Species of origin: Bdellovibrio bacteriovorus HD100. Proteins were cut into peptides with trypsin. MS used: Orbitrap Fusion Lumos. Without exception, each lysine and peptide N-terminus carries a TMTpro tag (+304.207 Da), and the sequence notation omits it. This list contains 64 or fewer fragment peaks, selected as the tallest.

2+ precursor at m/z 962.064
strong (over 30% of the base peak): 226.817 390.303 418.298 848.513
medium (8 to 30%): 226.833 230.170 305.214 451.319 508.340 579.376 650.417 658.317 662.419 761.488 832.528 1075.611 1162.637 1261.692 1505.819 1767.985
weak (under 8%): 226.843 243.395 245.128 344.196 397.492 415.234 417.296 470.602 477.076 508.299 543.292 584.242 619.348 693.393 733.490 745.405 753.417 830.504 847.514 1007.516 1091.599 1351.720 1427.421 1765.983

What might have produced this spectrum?
LPFVAQDPTAAGK (99%)

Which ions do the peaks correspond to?
245.128 -> int PF, 305.214 -> intact tag, 344.196 -> int PFV, 390.303 -> a1, 415.234 -> int PFVA, 418.298 -> b1, 451.319 -> y1, 508.340 -> y2, 543.292 -> int PFVAQ, 579.376 -> y3, 650.417 -> y4, 658.317 -> int PFVAQD, 662.419 -> b3, 733.490 -> a4, 753.417 -> y12(2+), 761.488 -> b4, 830.504 -> y6-H2O, 832.528 -> b5, 848.513 -> y6, 1075.611 -> b7, 1091.599 -> y8, 1162.637 -> y9, 1261.692 -> y10, 1505.819 -> y12

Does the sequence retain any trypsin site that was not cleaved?
Zero missed sites.

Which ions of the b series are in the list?
b1, b3, b4, b5 and b7.

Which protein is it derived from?
Uncharacterized protein (Bd2744, Q6MJM8), residues 86 to 98.

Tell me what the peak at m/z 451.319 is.
That's y1 at m/z 451.319, in other words the last residue (K), charge 1+.